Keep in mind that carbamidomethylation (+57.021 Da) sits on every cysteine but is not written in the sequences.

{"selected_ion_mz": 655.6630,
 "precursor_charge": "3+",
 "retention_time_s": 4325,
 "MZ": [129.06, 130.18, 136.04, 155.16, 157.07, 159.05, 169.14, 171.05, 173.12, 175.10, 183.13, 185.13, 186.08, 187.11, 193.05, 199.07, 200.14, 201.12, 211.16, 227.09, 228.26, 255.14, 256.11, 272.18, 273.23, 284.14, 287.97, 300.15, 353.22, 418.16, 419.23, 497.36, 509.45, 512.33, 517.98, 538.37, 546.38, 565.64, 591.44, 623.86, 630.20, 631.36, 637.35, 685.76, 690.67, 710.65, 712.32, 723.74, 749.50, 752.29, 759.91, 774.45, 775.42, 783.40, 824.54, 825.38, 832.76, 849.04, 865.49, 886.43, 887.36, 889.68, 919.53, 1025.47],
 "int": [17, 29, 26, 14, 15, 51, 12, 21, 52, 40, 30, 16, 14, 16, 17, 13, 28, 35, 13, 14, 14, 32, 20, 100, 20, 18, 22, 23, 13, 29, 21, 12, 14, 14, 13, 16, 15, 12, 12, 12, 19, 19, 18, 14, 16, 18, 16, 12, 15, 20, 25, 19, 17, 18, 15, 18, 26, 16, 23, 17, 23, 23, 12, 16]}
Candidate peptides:
  AGVTANVVAPGYIDTEMTR, 90%
Formula: C84H137N23O29S; Monoisotopic mass: 1963.9673 Da; Share of listed intensity explained: 17%; Bonds covered: 6 of 18; Protein match: 3-oxoacyl-[acyl-carrier-protein] reductase MabA (mabA, P71534); Species: Mycolicibacterium smegmatis
Peak annotations:
- b2, 129.06
- imm(Y), 136.04
- y1-H2O, 157.07
- y1, 175.10
- a3, 200.14
- y5, 637.35
- b8, 712.32
- y6, 752.29
- b9 or y14^2, 783.40
- y7, 865.49

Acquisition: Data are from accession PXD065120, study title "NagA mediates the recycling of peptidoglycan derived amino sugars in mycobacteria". Sample organism: Mycolicibacterium smegmatis. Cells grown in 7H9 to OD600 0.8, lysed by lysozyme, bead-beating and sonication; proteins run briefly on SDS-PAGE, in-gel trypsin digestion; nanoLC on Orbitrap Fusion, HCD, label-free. Sample conditions: material: whole cells; medium: Middlebrook 7H9; time: mid-exponential phase (OD600 0.8); genotype: nagA deletion mutant. Protease for the digest: trypsin. Tandem mass spectra were obtained on Orbitrap Fusion. Fragment masses are of low resolution, good to about 0.5 m/z.